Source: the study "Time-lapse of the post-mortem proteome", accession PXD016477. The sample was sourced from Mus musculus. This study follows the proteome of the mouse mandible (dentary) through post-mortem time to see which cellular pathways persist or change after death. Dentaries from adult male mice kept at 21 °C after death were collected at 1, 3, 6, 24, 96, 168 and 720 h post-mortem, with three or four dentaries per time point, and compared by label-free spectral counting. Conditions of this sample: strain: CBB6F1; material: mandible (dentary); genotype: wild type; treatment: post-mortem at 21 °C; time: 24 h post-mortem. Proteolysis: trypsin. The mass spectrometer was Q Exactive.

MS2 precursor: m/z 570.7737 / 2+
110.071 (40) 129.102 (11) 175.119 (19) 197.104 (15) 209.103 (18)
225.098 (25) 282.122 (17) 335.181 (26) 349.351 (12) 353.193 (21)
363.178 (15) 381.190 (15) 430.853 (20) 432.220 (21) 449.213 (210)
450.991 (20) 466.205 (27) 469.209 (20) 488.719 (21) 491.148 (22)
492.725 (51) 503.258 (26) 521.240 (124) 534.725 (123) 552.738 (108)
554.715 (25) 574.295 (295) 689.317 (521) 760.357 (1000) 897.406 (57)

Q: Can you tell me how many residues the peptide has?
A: Residue count: 11.

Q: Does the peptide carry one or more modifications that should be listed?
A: No, there is none to report.

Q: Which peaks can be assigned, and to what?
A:
175.119 → y1 +R
432.220 → y3 +QE
503.258 → y4 +A
574.295 → y5 +A
689.317 → y6 +D
760.357 → y7 +A
897.406 → y8 +H
449.213 → y8^2
492.725 → y9^2 +S
521.240 → y10^2 +G
381.190 → b4
363.178 → b4-18
129.102 → a2
353.193 → a4
197.104 → int(SH-28)
209.103 → int(HA)
225.098 → int(SH)
282.122 → int(GSH)
110.071 → imm. H

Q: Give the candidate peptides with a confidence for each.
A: VGSHADAAQER, 99%

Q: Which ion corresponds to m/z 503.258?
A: That peak, m/z 503.258, is y4: the last 4 residues (AQER), charge 1+.

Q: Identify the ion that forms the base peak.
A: The ion observed at m/z 760.357 is y7. It represents the last 7 residues (ADAAQER), charge 1+.

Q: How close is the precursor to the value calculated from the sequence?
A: Calculated m/z 570.7733 implies an error of +0.8 ppm.

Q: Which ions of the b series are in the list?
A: b4.